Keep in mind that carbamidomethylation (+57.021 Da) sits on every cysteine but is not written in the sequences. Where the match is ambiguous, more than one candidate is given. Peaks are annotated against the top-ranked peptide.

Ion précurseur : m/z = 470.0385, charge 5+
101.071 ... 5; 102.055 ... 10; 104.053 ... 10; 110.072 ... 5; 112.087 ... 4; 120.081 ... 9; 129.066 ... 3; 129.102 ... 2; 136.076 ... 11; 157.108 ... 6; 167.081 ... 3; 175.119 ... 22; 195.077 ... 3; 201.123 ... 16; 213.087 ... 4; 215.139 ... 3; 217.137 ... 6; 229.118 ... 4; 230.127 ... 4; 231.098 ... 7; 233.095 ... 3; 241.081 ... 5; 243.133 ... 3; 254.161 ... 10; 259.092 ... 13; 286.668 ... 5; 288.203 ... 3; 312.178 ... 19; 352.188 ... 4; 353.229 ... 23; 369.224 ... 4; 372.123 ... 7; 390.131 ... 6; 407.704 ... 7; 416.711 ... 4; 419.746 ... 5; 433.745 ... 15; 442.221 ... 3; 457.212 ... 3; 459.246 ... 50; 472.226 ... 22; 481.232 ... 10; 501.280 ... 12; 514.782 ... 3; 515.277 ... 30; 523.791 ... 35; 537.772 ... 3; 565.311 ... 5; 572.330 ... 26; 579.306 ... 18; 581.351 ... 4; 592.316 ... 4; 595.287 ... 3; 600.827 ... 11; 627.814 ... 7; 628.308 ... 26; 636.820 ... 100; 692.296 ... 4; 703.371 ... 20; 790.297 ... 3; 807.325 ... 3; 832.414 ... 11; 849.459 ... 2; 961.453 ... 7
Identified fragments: 175.119 [y1 +R] | 312.178 [y2 +H] | 459.246 [y3 +F] | 230.127 [y3++] | 572.330 [y4 +I] | 286.668 [y4++] | 703.371 [y5 +M] | 352.188 [y5++] | 832.414 [y6 +E] | 416.711 [y6++] | 961.453 [y7 +E] | 481.232 [y7++] | 537.772 [y8++ +I] | 595.287 [y9++ +D] | 254.161 [b2 +RP] | 353.229 [b3 +V] | 369.224 [b6++ +LDR] | 433.745 [b7++ +E] | 515.277 [b8++ +Y] | 579.306 [b9++ +Q] | 636.820 [b10++ +D] | 157.108 [y1-H2O] | 442.221 [y3-NH3] | 407.704 [y6-H2O++] | 472.226 [y7-H2O++] | 849.459 [b7-NH3] | 627.814 [b10-H2O++] | 628.308 [b10-NH3++] | 201.123 [int. LD-CO] | 215.139 [int. IE-CO] | 229.118 [int. LD] | 231.098 [int. EE-CO] | 241.081 [int. EE-H2O] | 243.133 [int. IE] | 259.092 [int. EE] | 372.123 [int. EEM-H2O] | 390.131 [int. EEM] | 101.071 [immonium Q] | 102.055 [immonium E] | 104.053 [immonium M] | 110.072 [immonium H] | 112.087 [immonium R-NH3] | 120.081 [immonium F] | 136.076 [immonium Y]
Proposed peptide: RPVLDREYQDIEEMIFHR [confident, 99%]
Formula: C103H160N30O31S | Theoretical neutral mass: 2345.1586 Da | Bond coverage: 14 of 17 | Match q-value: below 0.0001 | From protein: Amine oxidase [copper-containing] 3 (Aoc3, O70423) | Residues: 169-186 | Neutral mass: 2345.156 Da | Residues whose order the peaks leave open: R1-P2, L4-R6

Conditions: Species: Mus musculus. Digested with trypsin.